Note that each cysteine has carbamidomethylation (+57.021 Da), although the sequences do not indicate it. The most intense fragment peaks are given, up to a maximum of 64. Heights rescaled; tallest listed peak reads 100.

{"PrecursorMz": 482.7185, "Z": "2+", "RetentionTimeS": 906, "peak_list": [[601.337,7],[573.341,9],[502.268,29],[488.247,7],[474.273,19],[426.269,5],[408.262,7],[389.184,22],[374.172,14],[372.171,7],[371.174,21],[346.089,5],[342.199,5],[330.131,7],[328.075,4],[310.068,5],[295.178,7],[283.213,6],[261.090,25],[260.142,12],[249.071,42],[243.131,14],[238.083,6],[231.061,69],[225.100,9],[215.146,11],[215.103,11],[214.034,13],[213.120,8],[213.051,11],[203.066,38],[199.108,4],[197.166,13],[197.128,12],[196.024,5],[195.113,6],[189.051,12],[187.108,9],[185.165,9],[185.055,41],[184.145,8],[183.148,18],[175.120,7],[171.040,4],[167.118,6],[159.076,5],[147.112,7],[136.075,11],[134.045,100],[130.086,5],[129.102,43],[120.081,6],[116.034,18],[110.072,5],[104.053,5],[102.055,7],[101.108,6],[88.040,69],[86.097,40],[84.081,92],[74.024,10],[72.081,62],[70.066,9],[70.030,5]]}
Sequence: KMEIVDDD
Chance of being right: 0.99
Close rivals: -
Modified residues: none; Intensity explained: 59%; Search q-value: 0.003; Order not fixed by the main ion series: K1-M2
Explained peaks:
72.08  imm. V
84.08  imm. K-NH3
86.10  imm. L/I
88.04  imm. D
101.11  a1
102.06  imm. E
104.05  imm. M
116.03  y1-H2O
134.05  y1
231.06  y2-H2O
249.07  y2
260.14  b2
330.13  internal VDD
342.20  internal EIV
346.09  y3-H2O
371.17  b3-H2O
374.17  internal MEI
389.18  b3
474.27  a4
502.27  b4
573.34  a5
601.34  b5

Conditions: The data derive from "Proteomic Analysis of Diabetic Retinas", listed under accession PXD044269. In terms of species, the sample is from Mus musculus. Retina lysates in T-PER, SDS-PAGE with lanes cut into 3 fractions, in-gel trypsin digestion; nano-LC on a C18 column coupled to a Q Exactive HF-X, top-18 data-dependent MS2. The sample: strain: C57BL/6J; material: retina; extract: global proteome (no glycan enrichment). Protein digestion was performed with trypsin. Fragmentation = HCD.